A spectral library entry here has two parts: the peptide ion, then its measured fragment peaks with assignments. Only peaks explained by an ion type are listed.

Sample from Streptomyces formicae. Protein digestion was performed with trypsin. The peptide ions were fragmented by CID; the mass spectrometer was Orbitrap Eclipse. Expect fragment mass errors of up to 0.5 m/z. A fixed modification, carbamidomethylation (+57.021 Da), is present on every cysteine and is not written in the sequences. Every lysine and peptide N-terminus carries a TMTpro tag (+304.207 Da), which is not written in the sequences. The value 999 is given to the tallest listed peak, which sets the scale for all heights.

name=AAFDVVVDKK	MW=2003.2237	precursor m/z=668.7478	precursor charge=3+
           Peak m/z  relative abundance                 Ion
              442.3                 286                y2++
              451.4                  95                  y1
              648.2                 999                y6++
              709.3                 179                  b4
              777.9                 133                b9++
              815.5                 151                y9++
             1121.6                 148                  b8
             1122.6                 127             b8 iso1
Probability correct: 0.99

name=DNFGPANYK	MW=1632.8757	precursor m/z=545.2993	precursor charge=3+
           Peak m/z  relative abundance                 Ion
              364.7                 141                y3++
              369.6                 111                b4++
              418.2                 328                b5++
              448.7                 374                y5++
              451.3                 726                  y1
              452.4                  55             y1 iso1
              453.7                 389                b6++
              477.3                 150                y6++
              510.7                 359                b7++
              539.4                  98    precursor-H2O+++
              592.2                 999                b8++
              614.4                 461                  y2
              615.4                  74             y2 iso1
              681.3                 270                  b3
              682.3                  39             b3 iso1
              711.4                 172              y3-NH3
              728.4                 248                  y3
              738.4                 647                  b4
              739.4                 121             b4 iso1
              906.5                 122                  b6
Probability correct: 0.99